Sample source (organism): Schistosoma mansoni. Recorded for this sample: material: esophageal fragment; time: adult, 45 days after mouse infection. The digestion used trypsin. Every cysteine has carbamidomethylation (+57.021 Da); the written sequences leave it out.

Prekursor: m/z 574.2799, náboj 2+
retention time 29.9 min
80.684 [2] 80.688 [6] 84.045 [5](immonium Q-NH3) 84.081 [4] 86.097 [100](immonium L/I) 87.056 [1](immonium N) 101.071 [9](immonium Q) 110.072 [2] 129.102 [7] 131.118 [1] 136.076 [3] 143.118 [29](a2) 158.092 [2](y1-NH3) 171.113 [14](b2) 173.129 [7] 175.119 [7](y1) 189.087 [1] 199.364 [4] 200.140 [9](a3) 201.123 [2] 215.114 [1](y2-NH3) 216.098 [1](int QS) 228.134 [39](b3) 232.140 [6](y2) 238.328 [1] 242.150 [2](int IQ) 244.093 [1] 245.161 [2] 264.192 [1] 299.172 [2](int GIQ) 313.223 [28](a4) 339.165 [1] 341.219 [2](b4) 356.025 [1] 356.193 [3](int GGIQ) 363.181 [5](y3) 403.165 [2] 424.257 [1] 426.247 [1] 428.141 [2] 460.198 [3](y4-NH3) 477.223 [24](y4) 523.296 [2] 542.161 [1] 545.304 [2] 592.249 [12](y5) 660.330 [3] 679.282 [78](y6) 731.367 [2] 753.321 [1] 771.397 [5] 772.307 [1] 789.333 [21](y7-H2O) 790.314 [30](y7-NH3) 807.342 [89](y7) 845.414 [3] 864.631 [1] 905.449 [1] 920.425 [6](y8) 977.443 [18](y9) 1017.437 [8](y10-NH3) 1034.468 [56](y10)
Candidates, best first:
- IGGIQSDNMGR (near certain, 99%)
Elemental formula: C45H78N16O17S
Explained intensity: 89%
Cleavages seen: 10 of 10
Protein: Arp2/3 complex 34 kDa subunit (G4VMP1)
Residues: 314-324
Species: Schistosoma mansoni
Neutral mass: 1146.545 Da
Stretches of unproven order: none